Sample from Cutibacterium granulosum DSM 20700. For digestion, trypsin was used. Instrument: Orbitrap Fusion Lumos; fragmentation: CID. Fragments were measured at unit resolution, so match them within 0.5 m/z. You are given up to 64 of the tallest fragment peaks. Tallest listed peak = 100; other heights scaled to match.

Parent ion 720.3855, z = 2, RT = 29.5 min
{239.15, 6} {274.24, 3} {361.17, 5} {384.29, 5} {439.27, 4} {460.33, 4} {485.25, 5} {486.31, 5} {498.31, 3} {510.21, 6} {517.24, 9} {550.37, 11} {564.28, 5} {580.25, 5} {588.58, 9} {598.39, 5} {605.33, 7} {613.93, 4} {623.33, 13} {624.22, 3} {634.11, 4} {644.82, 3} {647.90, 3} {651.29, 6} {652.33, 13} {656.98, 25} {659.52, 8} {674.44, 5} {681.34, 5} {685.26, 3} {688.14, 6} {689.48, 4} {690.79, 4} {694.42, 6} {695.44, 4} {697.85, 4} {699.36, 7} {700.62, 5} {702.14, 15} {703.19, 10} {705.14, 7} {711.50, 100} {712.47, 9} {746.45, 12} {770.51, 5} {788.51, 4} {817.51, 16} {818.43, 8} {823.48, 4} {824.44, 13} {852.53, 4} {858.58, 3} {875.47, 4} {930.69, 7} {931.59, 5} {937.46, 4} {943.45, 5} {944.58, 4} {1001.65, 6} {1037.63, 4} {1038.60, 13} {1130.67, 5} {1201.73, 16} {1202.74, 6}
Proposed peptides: {"HTAEAIASAAGVSVR": "99%"}
Mass error: +2.5 ppm; Explained intensity: 56%; Precursor neutral mass: 1438.756 Da
Marked peaks: 274.24 [y2]; 361.17 [y3]; 460.33 [y4]; 517.24 [y5]; 588.58 [y6]; 659.52 [y7]; 746.45 [y8]; 817.51 [y9]; 930.69 [y10]; 1001.65 [y11]; 1130.67 [y12]; 1201.73 [y13]; 652.33 [y14(2+)]; 239.15 [b2]; 439.27 [b4]; 510.21 [b5]; 623.33 [b6]; 694.42 [b7]; 852.53 [b9]; 605.33 [b6-H2O]; 824.44 [a9]; 711.50 [prec-H2O(2+)]; 624.22 [b6 iso1]; 818.43 [y9 iso1]; 1202.74 [y13 iso1]